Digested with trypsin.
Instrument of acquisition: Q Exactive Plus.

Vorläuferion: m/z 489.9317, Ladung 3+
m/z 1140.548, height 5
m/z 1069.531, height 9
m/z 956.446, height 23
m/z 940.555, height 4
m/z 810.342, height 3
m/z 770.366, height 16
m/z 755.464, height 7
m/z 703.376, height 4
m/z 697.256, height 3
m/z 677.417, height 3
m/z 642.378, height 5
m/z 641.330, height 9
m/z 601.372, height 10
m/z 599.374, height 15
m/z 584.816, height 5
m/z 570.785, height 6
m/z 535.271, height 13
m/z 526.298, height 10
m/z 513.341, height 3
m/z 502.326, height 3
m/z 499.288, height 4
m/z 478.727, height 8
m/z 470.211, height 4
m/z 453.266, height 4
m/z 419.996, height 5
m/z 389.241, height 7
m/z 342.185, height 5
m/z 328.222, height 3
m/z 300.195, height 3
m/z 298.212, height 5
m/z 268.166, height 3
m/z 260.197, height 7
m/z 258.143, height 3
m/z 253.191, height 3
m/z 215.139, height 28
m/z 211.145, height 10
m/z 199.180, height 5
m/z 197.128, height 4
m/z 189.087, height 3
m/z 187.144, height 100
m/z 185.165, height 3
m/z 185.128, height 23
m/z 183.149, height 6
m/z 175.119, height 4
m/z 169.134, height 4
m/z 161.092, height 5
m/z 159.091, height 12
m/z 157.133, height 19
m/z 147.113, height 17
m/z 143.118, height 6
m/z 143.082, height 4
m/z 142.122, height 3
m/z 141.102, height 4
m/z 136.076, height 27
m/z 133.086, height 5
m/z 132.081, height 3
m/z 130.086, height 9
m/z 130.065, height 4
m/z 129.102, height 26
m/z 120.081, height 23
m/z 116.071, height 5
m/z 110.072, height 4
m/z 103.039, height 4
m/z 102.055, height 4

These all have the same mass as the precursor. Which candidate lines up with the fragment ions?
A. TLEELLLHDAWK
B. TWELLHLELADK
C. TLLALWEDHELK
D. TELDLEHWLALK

C.

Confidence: secure, 99%
Peak labels:
147.113 y1 +K
260.197 y2 +L
389.241 y3 +E
526.298 y4 +H
641.330 y5 +D
770.366 y6 +E
956.446 y7 +W
478.727 y7++
1069.531 y8 +L
535.271 y8++
570.785 y9++ +A
215.139 b2 +TL
328.222 b3 +L
129.102 y1-H2O
130.086 y1-NH3
470.211 y7-NH3++
197.128 b2-H2O
187.144 a2
157.133 int. LA-CO
185.128 int. LA
298.212 int. LLA
102.055 E immonium
110.072 H immonium
159.091 W immonium
Apparently also in the isolation window: ITAIKDIIPILEK [z=3] - y4 502.326, y5 599.374, b6 642.378, b7 755.464